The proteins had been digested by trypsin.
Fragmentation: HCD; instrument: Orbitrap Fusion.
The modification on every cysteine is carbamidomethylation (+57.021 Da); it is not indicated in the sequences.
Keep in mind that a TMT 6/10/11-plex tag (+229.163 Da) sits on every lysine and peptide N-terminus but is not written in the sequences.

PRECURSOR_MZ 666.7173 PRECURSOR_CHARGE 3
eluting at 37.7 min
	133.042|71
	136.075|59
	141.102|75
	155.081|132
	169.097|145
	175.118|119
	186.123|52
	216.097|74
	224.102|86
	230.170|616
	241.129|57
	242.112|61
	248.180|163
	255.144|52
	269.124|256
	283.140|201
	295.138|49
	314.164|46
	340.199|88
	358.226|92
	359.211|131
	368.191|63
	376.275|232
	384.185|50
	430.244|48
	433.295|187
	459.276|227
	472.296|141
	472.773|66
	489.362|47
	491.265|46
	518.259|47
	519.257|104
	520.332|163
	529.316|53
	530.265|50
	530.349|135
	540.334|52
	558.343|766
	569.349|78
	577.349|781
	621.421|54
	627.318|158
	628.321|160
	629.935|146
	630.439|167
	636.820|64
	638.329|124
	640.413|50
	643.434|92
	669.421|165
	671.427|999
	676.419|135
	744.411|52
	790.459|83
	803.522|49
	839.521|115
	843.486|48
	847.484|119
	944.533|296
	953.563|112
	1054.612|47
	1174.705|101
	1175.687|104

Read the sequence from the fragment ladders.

The precursor at m/z 666.7173 with charge 3+ has a neutral mass of 1997.130 Da.

With water plus a proton (19.018) as the starting point, the y ladder from the C-terminus reads:
y1 376.275: +357.257 = K(+229.16)
y2 433.295: +57.020 = G
y3 520.332: +87.037 = S
y4 577.349: +57.017 = G
y5 676.419: +99.070 = V
y6 790.459: +114.040 = N
y7 847.484: +57.025 = G
y8 944.533: +97.049 = P
Spacing between the final y ion and MH+: 1053.60 = a gap of unknown composition

b series, read from the N-terminus, beginning at a proton (1.007):
b ion 358.226: +357.219 = a gap that fits Q, or A + G, after taking off the terminal +229.16 (order open)
b ion 459.276: +101.050 = T
b ion 558.343: +99.067 = V
b ion 671.427: +113.084 = L/I
b ion 839.521: +168.094 = a gap that fits A + P (order open)
b ion 953.563: +114.042 = N
b ion 1054.612: +101.049 = T

These steps get as far as <gap 357.219>TVL<gap 168.094>NTPGNVGSGK, leaving the gaps open. Mass does not tell L from I, so L stands for either.

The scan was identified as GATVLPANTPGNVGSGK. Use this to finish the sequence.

[+229.1629]-GA weighs 357.222, for the gap of 357.219.
PA weighs 168.090, for the gap of 168.094.
Calculated mass 1997.131 Da; observed 1997.130 Da.

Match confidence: 99%
Peak labels:
141.10: internal PA-CO
155.08: internal PG
169.10: internal PA
216.10: internal NT
230.17: whole tag
269.12: internal PGN
283.14: internal PAN
358.23: b2
368.19: internal PGNV
376.28: y1
384.19: internal PANT
433.30: y2
459.28: b3
472.77: y8++
520.33: y3
530.35: a4
540.33: b4-H2O
558.34: b4
577.35: y4
643.43: a5
671.43: b5
676.42: y5
790.46: y6
839.52: b7
847.48: y7
944.53: y8
953.56: b8
1054.61: b9